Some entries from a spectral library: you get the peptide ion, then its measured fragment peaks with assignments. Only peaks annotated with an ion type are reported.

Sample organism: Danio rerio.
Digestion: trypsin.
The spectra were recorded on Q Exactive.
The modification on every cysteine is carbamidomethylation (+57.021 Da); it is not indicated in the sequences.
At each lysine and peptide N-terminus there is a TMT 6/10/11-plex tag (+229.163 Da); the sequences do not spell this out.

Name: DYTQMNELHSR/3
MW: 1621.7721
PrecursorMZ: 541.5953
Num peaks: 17
101.071 12 Imm-Q
104.053 10 Imm-M
110.072 100 Imm-H
136.076 13 Imm-Y
175.119 37 y1
230.170 73 tag ion
262.151 20 y2
345.197 69 b1
399.210 19 y3
480.265 17 a2
508.262 67 b2
512.295 38 y4
581.314 16 a3
591.298 19 b3-H2O
609.309 38 b3
737.369 48 b4
886.425 15 y7
Match confidence: confident, 99%

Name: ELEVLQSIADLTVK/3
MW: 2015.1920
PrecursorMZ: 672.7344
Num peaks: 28
101.072 10 Imm-Q
173.129 10 internal SI-CO
188.103 1 internal QS-CO
198.088 11 internal QS-H2O
201.124 10 internal SI
216.098 2 internal QS
230.171 25 tag ion
242.150 7 internal LQ
300.156 2 internal IAD
331.219 2 a1
359.213 11 b1
376.276 55 y1
472.297 10 b2
475.345 32 y2
573.346 6 a3
576.393 40 y3
601.340 70 b3
682.400 2 b4-H2O
689.475 15 y4
700.408 100 b4
785.496 4 a5
804.506 10 y5
813.492 48 b5
875.540 12 y6
941.549 16 b6
1000.589 2 a7
1010.574 21 b7-H2O
1028.583 8 b7
Match confidence: confident, 99%